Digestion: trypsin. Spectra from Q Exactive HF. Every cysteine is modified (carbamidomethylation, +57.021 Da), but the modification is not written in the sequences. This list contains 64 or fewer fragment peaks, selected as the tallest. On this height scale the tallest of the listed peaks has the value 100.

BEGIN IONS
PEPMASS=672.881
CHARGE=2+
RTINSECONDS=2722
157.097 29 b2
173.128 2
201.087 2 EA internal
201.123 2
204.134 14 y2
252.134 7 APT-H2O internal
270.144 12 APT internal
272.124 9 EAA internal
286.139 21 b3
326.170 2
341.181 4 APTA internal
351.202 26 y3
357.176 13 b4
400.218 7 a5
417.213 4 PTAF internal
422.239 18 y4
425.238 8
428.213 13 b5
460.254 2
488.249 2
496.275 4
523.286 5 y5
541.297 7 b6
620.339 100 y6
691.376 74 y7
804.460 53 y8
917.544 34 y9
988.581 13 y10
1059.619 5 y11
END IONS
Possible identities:
#1 GVEAALLAPTAFGK [99%]
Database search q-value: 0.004
Precursor neutral mass: 1343.747 Da
Stretches of unproven order: G1-V2, G13-K14